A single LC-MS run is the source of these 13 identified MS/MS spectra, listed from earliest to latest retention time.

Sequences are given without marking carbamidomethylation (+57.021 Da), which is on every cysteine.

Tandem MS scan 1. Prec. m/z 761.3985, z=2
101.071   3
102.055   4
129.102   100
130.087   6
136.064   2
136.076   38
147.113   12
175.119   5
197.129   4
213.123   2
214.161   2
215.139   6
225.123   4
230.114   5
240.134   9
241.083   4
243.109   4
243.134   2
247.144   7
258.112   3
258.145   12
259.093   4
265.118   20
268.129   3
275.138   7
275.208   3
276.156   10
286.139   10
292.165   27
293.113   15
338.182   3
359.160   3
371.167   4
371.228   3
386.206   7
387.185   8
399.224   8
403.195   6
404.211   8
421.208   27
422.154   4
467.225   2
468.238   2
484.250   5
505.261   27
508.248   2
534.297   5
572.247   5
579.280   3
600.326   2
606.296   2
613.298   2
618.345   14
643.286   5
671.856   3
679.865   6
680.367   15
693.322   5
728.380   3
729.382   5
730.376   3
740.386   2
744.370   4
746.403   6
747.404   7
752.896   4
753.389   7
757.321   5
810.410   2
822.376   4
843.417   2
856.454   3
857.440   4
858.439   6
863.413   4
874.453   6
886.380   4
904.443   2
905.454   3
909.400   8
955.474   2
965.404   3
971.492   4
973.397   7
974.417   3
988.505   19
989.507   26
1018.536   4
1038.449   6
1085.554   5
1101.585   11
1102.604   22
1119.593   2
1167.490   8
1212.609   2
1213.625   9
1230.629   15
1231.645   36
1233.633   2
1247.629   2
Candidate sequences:
- YKEINQQLTQEK - 99%
Formula: C66H108N18O23; Measured neutral mass: 1520.782 Da
Ions assigned: 101.071 [immonium Q] | 102.055 [immonium E] | 129.102 [y(1)-H2O] | 130.087 [y(1)-NH3] | 136.076 [immonium Y] | 147.113 [y(1)] | 258.145 [y(2)-H2O] | 275.138 [b(2)-NH3] | 276.156 [y(2)] | 292.165 [b(2)] | 371.167 [internal NQQ] | 371.228 [internal KEI] | 386.206 [y(3)-H2O] | 387.185 [y(3)-NH3] | 403.195 [b(3)-H2O] | 404.211 [y(3)] | 421.208 [b(3)] | 484.250 [internal INQQ] | 505.261 [y(4)] | 534.297 [b(4)] | 618.345 [y(5)] | 679.865 [y(11)++] | 729.382 [y(6)-NH3] | 746.403 [y(6)] | 856.454 [y(7)-H2O] | 857.440 [y(7)-NH3] | 874.453 [y(7)] | 904.443 [b(7)] | 988.505 [y(8)] | 1101.585 [y(9)] | 1212.609 [y(10)-H2O] | 1230.629 [y(10)]

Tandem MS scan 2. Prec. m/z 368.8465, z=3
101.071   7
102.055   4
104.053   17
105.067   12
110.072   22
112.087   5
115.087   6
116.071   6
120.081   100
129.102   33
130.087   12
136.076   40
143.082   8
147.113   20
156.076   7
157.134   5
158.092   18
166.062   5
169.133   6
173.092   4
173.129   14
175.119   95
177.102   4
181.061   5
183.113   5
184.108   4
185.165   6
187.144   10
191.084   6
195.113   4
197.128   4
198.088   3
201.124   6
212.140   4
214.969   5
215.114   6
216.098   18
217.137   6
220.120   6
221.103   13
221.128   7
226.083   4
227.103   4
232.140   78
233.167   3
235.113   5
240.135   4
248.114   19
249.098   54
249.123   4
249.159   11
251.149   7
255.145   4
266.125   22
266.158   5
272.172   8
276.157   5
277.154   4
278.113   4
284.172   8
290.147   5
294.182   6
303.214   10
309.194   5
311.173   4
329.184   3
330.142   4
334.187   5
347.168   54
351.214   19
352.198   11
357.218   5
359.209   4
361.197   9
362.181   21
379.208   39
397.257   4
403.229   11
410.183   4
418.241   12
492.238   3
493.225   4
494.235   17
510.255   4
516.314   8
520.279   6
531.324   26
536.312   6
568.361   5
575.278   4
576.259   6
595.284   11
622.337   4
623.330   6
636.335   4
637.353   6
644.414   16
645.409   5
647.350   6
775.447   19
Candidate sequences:
- QHIMTFDGR - 99%
Formula: C47H73N15O14S; Measured neutral mass: 1103.518 Da
Ions assigned: 101.071 [a(1)] | 104.053 [immonium M] | 110.072 [immonium H] | 112.087 [immonium R-NH3] | 120.081 [immonium F] | 158.092 [y(1)-NH3] | 175.119 [y(1)] | 215.114 [y(2)-NH3] | 221.128 [internal TF-CO] | 232.140 [y(2)] | 248.114 [b(2)-H2O] | 249.098 [b(2)-NH3] | 249.123 [internal TF] | 251.149 [internal HI] | 266.125 [b(2)] | 330.142 [y(3)-NH3] | 347.168 [y(3)] | 351.214 [a(3)] | 361.197 [b(3)-H2O] | 362.181 [b(3)-NH3] | 379.208 [b(3)] | 492.238 [b(4)-H2O] | 493.225 [b(4)-NH3] | 494.235 [y(4)] | 510.255 [b(4)] | 595.284 [y(5)]
Probably mixed in: LSQMILDRK (3+), giving 147.113 [y(1)] | 201.124 [b(2)] | 303.214 [y(2)] | 329.184 [b(3)] | 418.241 [y(3)] | 531.324 [y(4)] | 775.447 [y(6)]

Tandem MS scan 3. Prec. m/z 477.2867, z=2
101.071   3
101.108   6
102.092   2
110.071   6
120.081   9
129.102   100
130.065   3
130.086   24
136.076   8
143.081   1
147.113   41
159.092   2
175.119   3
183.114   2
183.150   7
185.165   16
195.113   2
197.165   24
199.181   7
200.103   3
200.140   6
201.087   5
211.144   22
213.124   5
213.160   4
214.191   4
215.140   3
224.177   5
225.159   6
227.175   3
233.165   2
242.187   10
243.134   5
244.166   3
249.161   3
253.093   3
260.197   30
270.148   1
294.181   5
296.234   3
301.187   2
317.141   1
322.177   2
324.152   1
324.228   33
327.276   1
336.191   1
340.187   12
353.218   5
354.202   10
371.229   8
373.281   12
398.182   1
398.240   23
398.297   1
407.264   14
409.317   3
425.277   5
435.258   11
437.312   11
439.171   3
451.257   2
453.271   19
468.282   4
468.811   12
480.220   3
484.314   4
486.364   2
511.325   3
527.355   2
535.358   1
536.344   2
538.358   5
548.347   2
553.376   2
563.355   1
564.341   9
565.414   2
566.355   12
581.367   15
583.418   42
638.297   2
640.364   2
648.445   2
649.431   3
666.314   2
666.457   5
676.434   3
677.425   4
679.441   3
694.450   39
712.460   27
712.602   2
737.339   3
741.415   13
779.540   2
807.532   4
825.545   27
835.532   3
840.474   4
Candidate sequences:
- IVTEIPGPK - 99%
Formula: C44H76N10O13; Measured neutral mass: 952.559 Da
Ions assigned: 101.108 [immonium K] | 129.102 [y(1)-H2O] | 130.086 [y(1)-NH3] | 147.113 [y(1)] | 185.165 [a(2)] | 213.160 [b(2)] | 244.166 [y(2)] | 301.187 [y(3)] | 398.240 [y(4)] | 468.282 [precursor-H2O++] | 511.325 [y(5)] | 640.364 [y(6)] | 741.415 [y(7)]

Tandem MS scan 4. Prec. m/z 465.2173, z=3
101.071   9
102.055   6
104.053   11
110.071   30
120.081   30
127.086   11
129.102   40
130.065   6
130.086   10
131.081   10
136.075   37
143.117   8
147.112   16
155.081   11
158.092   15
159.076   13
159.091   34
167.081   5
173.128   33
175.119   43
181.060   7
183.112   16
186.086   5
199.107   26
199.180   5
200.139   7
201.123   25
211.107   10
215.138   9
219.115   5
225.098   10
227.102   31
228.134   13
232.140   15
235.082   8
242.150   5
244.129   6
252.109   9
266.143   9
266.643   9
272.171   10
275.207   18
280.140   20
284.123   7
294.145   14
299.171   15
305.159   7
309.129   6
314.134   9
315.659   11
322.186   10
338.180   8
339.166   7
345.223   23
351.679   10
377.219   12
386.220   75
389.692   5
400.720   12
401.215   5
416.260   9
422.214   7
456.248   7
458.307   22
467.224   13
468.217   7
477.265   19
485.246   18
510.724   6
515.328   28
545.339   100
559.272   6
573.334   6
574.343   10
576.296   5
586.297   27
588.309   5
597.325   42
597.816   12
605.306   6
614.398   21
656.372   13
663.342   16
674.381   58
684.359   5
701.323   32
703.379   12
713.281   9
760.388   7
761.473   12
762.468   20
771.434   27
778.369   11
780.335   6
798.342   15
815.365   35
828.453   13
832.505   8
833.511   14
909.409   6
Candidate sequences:
- QNLEMDWSDKK - 90%
Formula: C59H92N16O21S; Measured neutral mass: 1392.630 Da
Ions assigned: 101.071 [a(1)] | 102.055 [immonium E] | 104.053 [immonium M] | 129.102 [y(1)-H2O] | 130.086 [y(1)-NH3] | 147.112 [y(1)] | 159.091 [immonium W] | 225.098 [b(2)-H2O] | 275.207 [y(2)] | 338.180 [b(3)-H2O] | 339.166 [b(3)-NH3] | 389.692 [y(6)++] | 467.224 [b(4)-H2O] | 477.265 [y(4)] | 510.724 [y(8)-H2O++] | 663.342 [y(5)] | 778.369 [y(6)] | 909.409 [y(7)]
Probably mixed in: NHGIHAFVVQIR (3+), giving 175.119 [y(1)] | 252.109 [b(2)] | 309.129 [b(3)] | 416.260 [y(3)] | 422.214 [b(4)] | 515.328 [y(4)] | 559.272 [b(5)] | 614.398 [y(5)] | 832.505 [y(7)]

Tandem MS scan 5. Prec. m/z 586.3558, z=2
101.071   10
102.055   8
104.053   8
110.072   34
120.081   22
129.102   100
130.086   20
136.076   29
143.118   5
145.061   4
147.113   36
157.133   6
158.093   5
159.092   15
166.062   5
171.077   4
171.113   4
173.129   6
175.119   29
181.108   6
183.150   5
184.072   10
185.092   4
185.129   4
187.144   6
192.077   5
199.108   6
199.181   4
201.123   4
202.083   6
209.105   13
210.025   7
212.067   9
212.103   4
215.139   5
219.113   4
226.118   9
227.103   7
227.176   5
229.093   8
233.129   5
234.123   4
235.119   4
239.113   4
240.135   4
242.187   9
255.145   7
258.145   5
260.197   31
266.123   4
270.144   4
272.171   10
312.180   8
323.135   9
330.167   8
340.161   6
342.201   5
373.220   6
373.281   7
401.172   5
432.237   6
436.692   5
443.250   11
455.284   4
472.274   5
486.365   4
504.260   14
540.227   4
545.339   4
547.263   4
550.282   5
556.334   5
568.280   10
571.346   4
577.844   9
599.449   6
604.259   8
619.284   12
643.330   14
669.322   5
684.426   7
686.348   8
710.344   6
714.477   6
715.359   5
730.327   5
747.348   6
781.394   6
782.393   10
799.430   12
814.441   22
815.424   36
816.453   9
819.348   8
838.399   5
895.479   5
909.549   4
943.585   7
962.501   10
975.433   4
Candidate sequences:
- NNKTDLLILK - 99%
Formula: C52H94N14O16; Measured neutral mass: 1170.697 Da
Ions assigned: 129.102 [y(1)-H2O] | 130.086 [y(1)-NH3] | 147.113 [y(1)] | 212.067 [b(2)-NH3] | 229.093 [b(2)] | 242.187 [y(2)-H2O] | 260.197 [y(2)] | 340.161 [b(3)-NH3] | 373.281 [y(3)] | 486.365 [y(4)] | 577.844 [precursor-NH3++] | 599.449 [y(5)] | 669.322 [b(6)-NH3] | 686.348 [b(6)] | 714.477 [y(6)] | 799.430 [b(7)]

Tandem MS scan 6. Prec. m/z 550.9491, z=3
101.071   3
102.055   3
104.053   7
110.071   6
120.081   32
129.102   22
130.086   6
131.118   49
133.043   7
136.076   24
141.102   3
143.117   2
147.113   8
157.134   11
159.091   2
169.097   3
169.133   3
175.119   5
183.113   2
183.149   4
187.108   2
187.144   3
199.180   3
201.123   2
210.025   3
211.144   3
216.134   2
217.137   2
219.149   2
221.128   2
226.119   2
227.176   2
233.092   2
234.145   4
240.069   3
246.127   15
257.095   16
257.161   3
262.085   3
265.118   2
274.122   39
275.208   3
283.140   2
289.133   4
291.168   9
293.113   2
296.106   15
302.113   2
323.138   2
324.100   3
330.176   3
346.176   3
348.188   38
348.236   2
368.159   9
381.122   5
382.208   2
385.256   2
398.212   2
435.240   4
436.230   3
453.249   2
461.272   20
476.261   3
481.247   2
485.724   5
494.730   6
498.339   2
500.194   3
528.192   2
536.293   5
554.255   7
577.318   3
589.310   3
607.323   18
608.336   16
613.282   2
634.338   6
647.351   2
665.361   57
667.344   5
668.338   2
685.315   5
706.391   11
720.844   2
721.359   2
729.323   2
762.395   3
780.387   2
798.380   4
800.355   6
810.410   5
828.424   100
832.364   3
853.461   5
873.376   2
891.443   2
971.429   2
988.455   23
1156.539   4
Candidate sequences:
- LPAGGVGDMFVATCKK - 99%
Formula: C72H119N19O21S2; Measured neutral mass: 1649.825 Da
Ions assigned: 104.053 [immonium M] | 120.081 [immonium F] | 129.102 [y(1)-H2O] | 130.086 [y(1)-NH3] | 133.043 [immonium C(cam)] | 147.113 [y(1)] | 183.149 [a(2)] | 211.144 [b(2)] | 275.208 [y(2)] | 435.240 [y(3)] | 589.310 [y(5)-H2O] | 607.323 [y(5)] | 667.344 [b(8)] | 706.391 [y(6)] | 798.380 [b(9)] | 853.461 [y(7)] | 1156.539 [y(10)]
Probably mixed in: LCYGFIGGSK (2+), giving 234.145 [y(2)] | 274.122 [b(2)] | 291.168 [y(3)] | 348.188 [y(4)] | 461.272 [y(5)] | 608.336 [y(6)] | 665.361 [y(7)] | 828.424 [y(8)] | 988.455 [y(9)]

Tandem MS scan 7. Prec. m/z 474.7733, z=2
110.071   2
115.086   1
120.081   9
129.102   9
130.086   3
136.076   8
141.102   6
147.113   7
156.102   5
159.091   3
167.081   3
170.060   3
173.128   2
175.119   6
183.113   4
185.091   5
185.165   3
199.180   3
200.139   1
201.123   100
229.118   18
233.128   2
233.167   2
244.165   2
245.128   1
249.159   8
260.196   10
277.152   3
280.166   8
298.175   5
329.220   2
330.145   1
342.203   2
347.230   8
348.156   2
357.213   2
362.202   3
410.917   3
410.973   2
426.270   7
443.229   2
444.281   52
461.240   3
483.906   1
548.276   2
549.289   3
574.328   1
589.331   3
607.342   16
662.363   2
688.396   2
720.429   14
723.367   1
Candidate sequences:
- DILYPSLK - 98%
Formula: C45H73N9O13; Measured neutral mass: 947.532 Da
Ions assigned: 129.102 [y(1)-H2O] | 130.086 [y(1)-NH3] | 136.076 [immonium Y] | 147.113 [y(1)] | 167.081 [internal PS-H2O] | 185.091 [internal PS] | 201.123 [a(2)] | 229.118 [b(2)] | 249.159 [internal LY-CO] | 260.196 [y(2)] | 277.152 [internal LY] | 280.166 [internal PSL-H2O] | 298.175 [internal PSL] | 329.220 [y(3)-H2O] | 330.145 [internal YPS-H2O] | 342.203 [b(3)] | 347.230 [y(3)] | 348.156 [internal YPS] | 426.270 [y(4)-H2O] | 444.281 [y(4)] | 461.240 [internal LYPS] | 589.331 [y(5)-H2O] | 607.342 [y(5)] | 720.429 [y(6)]

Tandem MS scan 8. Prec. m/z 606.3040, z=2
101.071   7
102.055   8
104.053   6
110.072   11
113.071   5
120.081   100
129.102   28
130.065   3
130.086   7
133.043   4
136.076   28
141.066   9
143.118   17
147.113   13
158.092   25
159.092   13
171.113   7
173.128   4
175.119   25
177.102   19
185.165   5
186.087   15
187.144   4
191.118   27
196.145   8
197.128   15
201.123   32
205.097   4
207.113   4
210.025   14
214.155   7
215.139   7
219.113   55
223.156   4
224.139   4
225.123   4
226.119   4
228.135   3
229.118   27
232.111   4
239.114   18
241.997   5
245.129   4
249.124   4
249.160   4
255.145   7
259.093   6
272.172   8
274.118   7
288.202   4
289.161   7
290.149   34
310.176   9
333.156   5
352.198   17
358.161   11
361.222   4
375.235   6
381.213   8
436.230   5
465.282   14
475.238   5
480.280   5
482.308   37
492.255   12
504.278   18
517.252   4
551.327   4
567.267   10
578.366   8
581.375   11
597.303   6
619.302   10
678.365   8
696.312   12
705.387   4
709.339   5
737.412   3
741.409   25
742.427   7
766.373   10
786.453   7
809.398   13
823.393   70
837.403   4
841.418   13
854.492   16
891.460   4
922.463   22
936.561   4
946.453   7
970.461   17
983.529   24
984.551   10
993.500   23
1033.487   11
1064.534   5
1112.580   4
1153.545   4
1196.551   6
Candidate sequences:
- FAAVGFDESLR - 99%
Formula: C55H82N14O17; Measured neutral mass: 1210.593 Da
Ions assigned: 102.055 [immonium E] | 120.081 [immonium F] | 158.092 [y(1)-NH3] | 175.119 [y(1)] | 191.118 [a(2)] | 219.113 [b(2)] | 228.135 [internal AVG] | 288.202 [y(2)] | 290.149 [b(3)] | 375.235 [y(3)] | 504.278 [y(4)] | 597.303 [precursor-H2O++] | 619.302 [y(5)] | 766.373 [y(6)] | 823.393 [y(7)] | 922.463 [y(8)] | 993.500 [y(9)] | 1064.534 [y(10)]

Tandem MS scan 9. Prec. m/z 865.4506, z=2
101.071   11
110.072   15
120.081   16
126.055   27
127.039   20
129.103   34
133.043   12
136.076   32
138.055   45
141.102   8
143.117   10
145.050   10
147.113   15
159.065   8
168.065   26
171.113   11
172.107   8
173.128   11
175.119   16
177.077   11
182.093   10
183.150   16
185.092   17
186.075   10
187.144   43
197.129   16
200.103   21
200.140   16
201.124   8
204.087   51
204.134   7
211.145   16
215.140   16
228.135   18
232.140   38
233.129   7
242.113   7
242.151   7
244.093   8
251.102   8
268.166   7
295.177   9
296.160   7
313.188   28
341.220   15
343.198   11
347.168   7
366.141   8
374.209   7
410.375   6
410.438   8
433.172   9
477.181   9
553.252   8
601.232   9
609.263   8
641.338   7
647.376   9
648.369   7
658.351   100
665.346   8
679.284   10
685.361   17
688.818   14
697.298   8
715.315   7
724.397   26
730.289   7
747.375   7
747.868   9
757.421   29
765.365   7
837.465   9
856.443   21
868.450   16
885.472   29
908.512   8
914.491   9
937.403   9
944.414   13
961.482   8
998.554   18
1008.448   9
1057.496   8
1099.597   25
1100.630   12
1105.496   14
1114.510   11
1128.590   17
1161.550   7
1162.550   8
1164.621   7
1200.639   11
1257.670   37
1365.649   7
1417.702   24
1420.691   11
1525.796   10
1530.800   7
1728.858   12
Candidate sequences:
- QALCGTTLQVPTIDGR - 99%
Formula: C72H124N22O25S; Measured neutral mass: 1728.887 Da
Ions assigned: 101.071 [a(1)] | 133.043 [immonium C(cam)] | 172.107 [a(2)] | 175.119 [y(1)] | 182.093 [b(2)-H2O] | 200.103 [b(2)] | 232.140 [y(2)] | 295.177 [b(3)-H2O] | 296.160 [b(3)-NH3] | 313.188 [b(3)] | 341.220 [internal LQV] | 343.198 [internal TLQ] | 347.168 [y(3)] | 658.351 [y(6)] | 715.315 [b(7)-NH3] | 757.421 [y(7)] | 856.443 [precursor-H2O++] | 868.450 [y(8)-NH3] | 885.472 [y(8)] | 998.554 [y(9)] | 1099.597 [y(10)] | 1200.639 [y(11)] | 1257.670 [y(12)] | 1417.702 [y(13)] | 1530.800 [y(14)]

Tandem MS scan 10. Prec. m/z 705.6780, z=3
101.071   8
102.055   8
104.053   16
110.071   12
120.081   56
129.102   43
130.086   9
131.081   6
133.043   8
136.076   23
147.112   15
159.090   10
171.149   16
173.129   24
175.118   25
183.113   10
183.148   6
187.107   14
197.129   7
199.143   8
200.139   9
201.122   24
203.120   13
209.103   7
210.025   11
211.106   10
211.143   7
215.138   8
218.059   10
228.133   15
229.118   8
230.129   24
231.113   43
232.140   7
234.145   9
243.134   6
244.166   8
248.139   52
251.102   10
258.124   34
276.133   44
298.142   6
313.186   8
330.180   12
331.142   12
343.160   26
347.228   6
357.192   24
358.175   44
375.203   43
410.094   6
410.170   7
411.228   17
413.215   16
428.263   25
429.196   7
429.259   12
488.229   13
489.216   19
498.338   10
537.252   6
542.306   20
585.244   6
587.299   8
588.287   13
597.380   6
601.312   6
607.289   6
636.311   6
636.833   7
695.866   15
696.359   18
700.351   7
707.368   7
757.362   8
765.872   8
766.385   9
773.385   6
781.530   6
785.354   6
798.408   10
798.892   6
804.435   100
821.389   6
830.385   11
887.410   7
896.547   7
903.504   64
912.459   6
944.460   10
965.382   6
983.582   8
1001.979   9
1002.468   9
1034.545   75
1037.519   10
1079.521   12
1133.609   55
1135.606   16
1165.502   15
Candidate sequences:
- LNDLEEEAKEM[+15.9949]AEHLLSK - 90%
Formula: C89H147N23O34S; Measured neutral mass: 2114.012 Da
Ions assigned: 102.055 [immonium E] | 104.053 [immonium M] | 110.071 [immonium H] | 129.102 [y(1)-H2O] | 130.086 [y(1)-NH3] | 147.112 [y(1)] | 200.139 [a(2)] | 211.106 [b(2)-NH3] | 228.133 [b(2)] | 234.145 [y(2)] | 343.160 [b(3)] | 347.228 [y(3)] | 597.380 [y(5)] | 601.312 [y(10)++] | 636.833 [y(11)++] | 757.362 [y(13)-NH3++] | 765.872 [y(13)++] | 821.389 [y(14)-H2O++] | 830.385 [y(14)++] | 944.460 [y(16)++]

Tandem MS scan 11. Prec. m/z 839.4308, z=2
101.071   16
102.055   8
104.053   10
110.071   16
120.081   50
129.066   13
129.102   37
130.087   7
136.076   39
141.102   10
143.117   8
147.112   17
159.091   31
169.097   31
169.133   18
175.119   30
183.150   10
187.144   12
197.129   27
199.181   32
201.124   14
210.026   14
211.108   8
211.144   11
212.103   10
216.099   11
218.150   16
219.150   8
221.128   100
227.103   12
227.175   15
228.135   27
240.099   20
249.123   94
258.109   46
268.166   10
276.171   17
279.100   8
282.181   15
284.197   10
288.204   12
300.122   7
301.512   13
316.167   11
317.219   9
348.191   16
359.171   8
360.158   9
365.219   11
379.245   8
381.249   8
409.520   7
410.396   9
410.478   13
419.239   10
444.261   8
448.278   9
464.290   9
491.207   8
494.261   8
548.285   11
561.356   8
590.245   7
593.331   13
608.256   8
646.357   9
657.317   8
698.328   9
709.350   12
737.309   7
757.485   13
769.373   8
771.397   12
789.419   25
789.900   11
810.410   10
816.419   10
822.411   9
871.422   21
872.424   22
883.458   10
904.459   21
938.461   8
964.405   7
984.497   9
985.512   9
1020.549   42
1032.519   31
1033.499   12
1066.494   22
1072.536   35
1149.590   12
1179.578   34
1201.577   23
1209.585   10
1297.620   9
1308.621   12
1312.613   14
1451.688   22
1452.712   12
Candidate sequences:
- LLGSQFQDQLEMLR - 99%
Formula: C73H120N20O23S; Measured neutral mass: 1676.847 Da
Ions assigned: 101.071 [immonium Q] | 102.055 [immonium E] | 104.053 [immonium M] | 120.081 [immonium F] | 175.119 [y(1)] | 199.181 [a(2)] | 227.175 [b(2)] | 284.197 [b(3)] | 288.204 [y(2)] | 419.239 [y(3)] | 548.285 [y(4)] | 646.357 [b(6)] | 789.419 [y(6)] | 871.422 [b(8)-H2O] | 872.424 [b(8)-NH3] | 904.459 [y(7)] | 1032.519 [y(8)] | 1179.578 [y(9)] | 1451.688 [y(12)]
Probably mixed in: TFVQESIYDEFVAK (2+), giving 147.112 [y(1)] | 218.150 [y(2)] | 249.123 [b(2)] | 317.219 [y(3)] | 348.191 [b(3)] | 464.290 [y(4)] | 593.331 [y(5)] | 984.497 [y(8)]

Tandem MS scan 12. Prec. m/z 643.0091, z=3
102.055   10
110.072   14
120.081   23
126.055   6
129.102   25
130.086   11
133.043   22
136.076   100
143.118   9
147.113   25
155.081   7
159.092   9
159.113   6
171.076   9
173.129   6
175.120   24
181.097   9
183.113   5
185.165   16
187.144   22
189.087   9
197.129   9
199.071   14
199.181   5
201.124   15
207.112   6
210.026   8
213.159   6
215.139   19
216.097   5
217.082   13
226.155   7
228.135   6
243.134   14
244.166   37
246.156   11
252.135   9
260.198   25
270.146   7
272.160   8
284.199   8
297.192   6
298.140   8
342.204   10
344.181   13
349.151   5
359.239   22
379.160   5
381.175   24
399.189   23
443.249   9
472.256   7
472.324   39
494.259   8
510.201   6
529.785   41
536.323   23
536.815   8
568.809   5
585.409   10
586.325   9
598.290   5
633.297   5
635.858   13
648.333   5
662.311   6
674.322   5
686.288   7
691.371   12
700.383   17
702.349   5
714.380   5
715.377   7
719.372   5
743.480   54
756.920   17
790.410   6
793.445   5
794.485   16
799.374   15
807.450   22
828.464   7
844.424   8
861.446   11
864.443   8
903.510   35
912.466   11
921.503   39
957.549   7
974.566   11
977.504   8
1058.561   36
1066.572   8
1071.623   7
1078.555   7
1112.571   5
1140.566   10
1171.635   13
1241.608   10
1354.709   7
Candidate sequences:
- VGLTNYAAAYCTGLLIAR - 99%
Formula: C86H139N23O25S; Measured neutral mass: 1926.005 Da
Ions assigned: 129.102 [a(2)] | 133.043 [immonium C(cam)] | 136.076 [immonium Y] | 175.120 [y(1)] | 246.156 [y(2)] | 272.160 [internal GLT] | 284.199 [internal GLL] | 349.151 [internal NYA] | 359.239 [y(3)] | 379.160 [internal TNY] | 443.249 [y(8)-H2O++] | 472.324 [y(4)] | 585.409 [y(5)] | 648.333 [b(6)] | 702.349 [b(7)-NH3] | 719.372 [b(7)] | 743.480 [y(7)] | 790.410 [b(8)] | 844.424 [b(9)-NH3] | 861.446 [b(9)] | 903.510 [y(8)] | 1066.572 [y(9)]

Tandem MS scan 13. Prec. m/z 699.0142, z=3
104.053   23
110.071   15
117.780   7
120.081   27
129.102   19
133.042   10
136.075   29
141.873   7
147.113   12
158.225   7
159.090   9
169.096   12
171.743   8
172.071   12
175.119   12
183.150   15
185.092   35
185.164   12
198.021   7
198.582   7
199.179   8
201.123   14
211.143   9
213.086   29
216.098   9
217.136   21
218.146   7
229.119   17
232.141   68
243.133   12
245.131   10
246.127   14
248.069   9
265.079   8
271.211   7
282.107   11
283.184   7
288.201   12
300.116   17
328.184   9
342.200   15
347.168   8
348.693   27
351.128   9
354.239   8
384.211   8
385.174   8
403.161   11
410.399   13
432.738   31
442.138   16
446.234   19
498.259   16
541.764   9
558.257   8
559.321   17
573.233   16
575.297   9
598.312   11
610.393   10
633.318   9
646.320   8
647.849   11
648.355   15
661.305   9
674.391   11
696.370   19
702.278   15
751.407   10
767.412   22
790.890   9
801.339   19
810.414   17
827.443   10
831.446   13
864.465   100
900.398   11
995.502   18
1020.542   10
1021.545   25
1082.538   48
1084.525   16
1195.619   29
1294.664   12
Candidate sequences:
- DPSCLEVVLSMPAHIVDGR - 99%
Formula: C89H147N25O29S2; Measured neutral mass: 2094.021 Da
Ions assigned: 104.053 [immonium M] | 110.071 [immonium H] | 133.042 [immonium C(cam)] | 169.096 [internal PA] | 175.119 [y(1)] | 185.092 [a(2)] | 201.123 [internal LS] | 213.086 [b(2)] | 229.119 [internal EV] | 232.141 [y(2)] | 243.133 [internal LE] | 248.069 [internal SC] | 282.107 [b(3)-H2O] | 300.116 [b(3)] | 328.184 [internal EVV] | 342.200 [internal LEV] | 347.168 [y(3)] | 348.693 [y(6)++] | 384.211 [y(7)++] | 403.161 [internal CLE] | 432.738 [y(8)++] | 442.138 [b(4)-H2O] | 446.234 [y(4)] | 498.259 [y(9)++] | 541.764 [y(10)++] | 559.321 [y(5)] | 573.233 [b(5)] | 598.312 [y(11)++] | 647.849 [y(12)++] | 648.355 [y(12)++ iso1] | 696.370 [y(6)] | 702.278 [b(6)] | 767.412 [y(7)] | 801.339 [b(7)] | 864.465 [y(8)] | 900.398 [b(8)] | 995.502 [y(9)] | 1082.538 [y(10)] | 1195.619 [y(11)]

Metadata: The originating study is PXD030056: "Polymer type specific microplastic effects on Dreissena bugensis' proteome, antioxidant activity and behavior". Origin (species): Dreissena rostriformis bugensis. Conditions of this sample: material: digestive gland. Digestion was done with trypsin. Data acquired on Q Exactive HF-X.